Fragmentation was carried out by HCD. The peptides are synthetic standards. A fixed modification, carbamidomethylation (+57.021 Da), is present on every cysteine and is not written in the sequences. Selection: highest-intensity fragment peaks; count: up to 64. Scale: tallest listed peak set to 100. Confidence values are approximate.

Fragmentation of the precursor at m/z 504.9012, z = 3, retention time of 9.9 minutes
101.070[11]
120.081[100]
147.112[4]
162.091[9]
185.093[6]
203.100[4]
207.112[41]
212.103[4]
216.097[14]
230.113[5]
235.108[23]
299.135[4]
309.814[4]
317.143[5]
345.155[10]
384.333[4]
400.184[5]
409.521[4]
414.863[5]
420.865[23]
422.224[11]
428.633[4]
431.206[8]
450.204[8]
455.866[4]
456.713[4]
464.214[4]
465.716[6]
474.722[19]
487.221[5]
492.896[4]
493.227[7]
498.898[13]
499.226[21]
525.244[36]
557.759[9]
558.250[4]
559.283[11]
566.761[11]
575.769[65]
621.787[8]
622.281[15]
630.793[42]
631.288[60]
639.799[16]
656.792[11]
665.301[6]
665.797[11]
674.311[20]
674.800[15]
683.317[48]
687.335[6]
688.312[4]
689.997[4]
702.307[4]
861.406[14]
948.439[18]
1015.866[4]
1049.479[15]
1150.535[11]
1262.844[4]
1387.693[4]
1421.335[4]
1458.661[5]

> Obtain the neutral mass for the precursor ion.
The value is 1511.682 Da, the product of (m/z − 1.00728) and 3.

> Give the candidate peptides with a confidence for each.
FSQTTSSSQHSSTK
Reliability: firm

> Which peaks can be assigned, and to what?
101.070 -> immonium Q; 120.081 -> immonium F; 147.112 -> y1; 203.100 -> y4-NH3 2+; 207.112 -> a2; 212.103 -> internal QT-H2O; 216.097 -> internal SQ; 230.113 -> internal QT; 235.108 -> b2; 299.135 -> internal SQT-H2O; 317.143 -> internal SQT; 345.155 -> b3-H2O; 422.224 -> y4; 431.206 -> y8 2+; 464.214 -> b4; 465.716 -> y9-H2O 2+; 474.722 -> y9 2+; 498.898 -> precursor-H2O 3+; 499.226 -> precursor-NH3 3+; 525.244 -> y10 2+; 559.283 -> y5; 566.761 -> y11-H2O 2+; 575.769 -> y11 2+; 630.793 -> y12-H2O 2+; 631.288 -> y12-NH3 2+; 639.799 -> y12 2+; 674.311 -> y13-H2O 2+; 683.317 -> y13 2+; 687.335 -> y6; 861.406 -> y8; 948.439 -> y9; 1049.479 -> y10; 1150.535 -> y11

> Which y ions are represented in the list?
y1, y4, y5, y6, y8, y9, y10, y11, y12 and y13.

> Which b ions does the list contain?
b2 and b4.

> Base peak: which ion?
m/z 120.081 is labelled immonium F, which refers to the immonium ion of phenylalanine.

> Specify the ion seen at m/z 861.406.
m/z 861.406 is identified as y8, representing the last 8 residues (SSQHSSTK), charge 1+.